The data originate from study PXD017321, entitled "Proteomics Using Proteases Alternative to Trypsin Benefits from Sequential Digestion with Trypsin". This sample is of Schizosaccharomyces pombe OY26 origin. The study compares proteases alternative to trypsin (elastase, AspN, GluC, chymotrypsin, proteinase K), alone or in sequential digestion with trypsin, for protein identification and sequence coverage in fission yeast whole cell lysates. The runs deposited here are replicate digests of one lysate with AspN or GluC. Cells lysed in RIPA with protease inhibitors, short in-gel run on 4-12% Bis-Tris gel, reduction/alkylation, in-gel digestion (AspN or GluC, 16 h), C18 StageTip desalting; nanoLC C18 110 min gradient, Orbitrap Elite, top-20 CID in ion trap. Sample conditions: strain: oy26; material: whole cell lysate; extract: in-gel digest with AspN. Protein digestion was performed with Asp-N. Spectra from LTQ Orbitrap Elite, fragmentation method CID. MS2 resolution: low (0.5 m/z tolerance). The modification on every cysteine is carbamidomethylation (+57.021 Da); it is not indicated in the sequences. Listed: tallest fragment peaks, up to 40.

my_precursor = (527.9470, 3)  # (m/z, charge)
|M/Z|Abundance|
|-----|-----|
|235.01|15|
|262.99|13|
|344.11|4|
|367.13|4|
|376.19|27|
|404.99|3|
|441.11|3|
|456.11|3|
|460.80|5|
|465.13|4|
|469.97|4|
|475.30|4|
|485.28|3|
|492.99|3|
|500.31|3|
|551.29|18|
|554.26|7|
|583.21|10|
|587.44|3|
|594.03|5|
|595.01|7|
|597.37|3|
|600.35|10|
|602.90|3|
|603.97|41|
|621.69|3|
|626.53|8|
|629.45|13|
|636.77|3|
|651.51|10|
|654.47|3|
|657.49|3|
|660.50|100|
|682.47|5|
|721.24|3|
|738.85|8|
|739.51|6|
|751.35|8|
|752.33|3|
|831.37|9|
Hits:
#1 DFLVKVEPASRAYS (prob. 0.99)
Modifications: none | Monoisotopic mass: 1580.8199 Da | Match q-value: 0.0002 | Source protein: Probable phosphoadenosine phosphosulfate reductase (met16, Q10270) | Protein positions: 133-146 | Species: Schizosaccharomyces pombe | Order not shown by the fragments: D1-F2, K5-E7, P8-A9, S10-A12
Marked peaks: {"y5": 583.21, "y7": 751.35, "y10^2+": 554.26, "y11^2+": 603.97, "y12^2+": 660.50, "b2": 262.99, "b4": 475.30, "b7": 831.37, "b9^2+": 500.31, "b12^2+": 657.49, "b13^2+": 738.85, "y12-H2O^2+": 651.51, "a2": 235.01, "b3 or y7^2+": 376.19, "y7 isotope": 752.33}